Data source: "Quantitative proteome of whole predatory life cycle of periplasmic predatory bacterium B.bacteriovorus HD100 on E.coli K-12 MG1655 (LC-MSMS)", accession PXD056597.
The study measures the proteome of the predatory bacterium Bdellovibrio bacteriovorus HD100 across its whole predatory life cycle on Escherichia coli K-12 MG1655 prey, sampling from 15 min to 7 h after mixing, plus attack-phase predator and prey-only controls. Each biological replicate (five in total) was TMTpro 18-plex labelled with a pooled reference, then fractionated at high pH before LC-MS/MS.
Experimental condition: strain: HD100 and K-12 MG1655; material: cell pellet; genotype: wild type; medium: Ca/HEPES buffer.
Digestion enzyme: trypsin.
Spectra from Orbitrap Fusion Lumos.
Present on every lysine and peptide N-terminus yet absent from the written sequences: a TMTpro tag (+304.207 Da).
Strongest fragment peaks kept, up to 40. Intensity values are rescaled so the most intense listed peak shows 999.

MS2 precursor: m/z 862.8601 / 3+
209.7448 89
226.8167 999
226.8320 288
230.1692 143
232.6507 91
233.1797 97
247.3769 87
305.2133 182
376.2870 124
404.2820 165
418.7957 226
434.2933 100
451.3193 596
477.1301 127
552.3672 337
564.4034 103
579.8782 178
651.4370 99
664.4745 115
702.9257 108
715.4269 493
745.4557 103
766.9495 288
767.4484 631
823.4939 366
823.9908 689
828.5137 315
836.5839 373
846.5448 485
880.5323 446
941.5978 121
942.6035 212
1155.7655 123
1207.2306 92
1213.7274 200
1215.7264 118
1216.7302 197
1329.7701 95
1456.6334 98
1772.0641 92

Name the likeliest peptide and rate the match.
VKPPQSGTELLLYTK
Est. probability: 0.99

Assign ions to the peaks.
451.3193,y1+ +K
552.3672,y2+ +T
715.4269,y3+ +Y
828.5137,y4+ +L
941.5978,y5+ +L
404.2820,b1+ +V
836.5839,b2+ +K
418.7957,b2++
579.8782,b5++ +PPQ
766.9495,b9++
823.4939,b10++ +L
434.2933,y1-NH3+
376.2870,a1+
305.2133,whole tag
823.9908,b10++ M+1

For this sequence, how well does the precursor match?
The m/z calculates to 862.8611, so the error is -1.1 ppm.

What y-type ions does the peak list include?
y1, y2, y3, y4 and y5.